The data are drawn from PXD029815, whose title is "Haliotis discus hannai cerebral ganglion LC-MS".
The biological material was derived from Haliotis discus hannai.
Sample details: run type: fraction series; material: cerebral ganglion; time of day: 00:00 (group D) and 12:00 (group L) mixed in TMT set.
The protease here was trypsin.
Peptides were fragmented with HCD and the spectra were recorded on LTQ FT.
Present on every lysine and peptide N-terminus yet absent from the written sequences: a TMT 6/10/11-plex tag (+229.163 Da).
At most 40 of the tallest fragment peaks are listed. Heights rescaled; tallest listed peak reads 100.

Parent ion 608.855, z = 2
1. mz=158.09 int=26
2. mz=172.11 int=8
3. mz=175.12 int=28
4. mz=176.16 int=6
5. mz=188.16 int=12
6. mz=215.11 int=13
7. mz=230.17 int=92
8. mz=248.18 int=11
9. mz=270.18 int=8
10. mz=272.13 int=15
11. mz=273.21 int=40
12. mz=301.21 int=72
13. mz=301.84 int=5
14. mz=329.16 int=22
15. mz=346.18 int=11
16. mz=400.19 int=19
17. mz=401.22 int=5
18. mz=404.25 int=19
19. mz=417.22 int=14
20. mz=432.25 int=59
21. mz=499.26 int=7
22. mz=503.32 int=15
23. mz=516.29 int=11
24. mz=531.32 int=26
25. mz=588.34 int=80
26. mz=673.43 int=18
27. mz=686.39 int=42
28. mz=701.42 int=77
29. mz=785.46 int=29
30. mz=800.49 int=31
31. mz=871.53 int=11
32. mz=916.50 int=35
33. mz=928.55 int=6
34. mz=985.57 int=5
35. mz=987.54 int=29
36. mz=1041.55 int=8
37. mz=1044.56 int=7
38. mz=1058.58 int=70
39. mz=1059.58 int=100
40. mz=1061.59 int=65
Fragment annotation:
175.12	y1 +R
346.18	y4 +GGG
417.22	y5 +A
516.29	y6 +V
686.39	y8 +GI
785.46	y9 +V
916.50	y10 +M
301.21	b1 +A
432.25	b2 +M
531.32	b3 +V
588.34	b4 +G
701.42	b5 +I
800.49	b6 +V
871.53	b7 +A
928.55	b8 +G
985.57	b9 +G
158.09	y1-17
215.11	y2-17
272.13	y3-17
329.16	y4-17
400.19	y5-17
499.26	y6-17
273.21	a1
404.25	a2
503.32	a3
673.43	a5
270.18	int VGI
401.22	int MVGI
230.17	whole tag
Possible peptides: {"AMVGIVAGGGR": 0.99}
Molecular formula: C49[13C]4H94N15[15N]O14S
Monoisotopic mass: 1215.6961 Da
Backbone bonds with an ion: 10 of 10
Precursor neutral mass: 1215.695 Da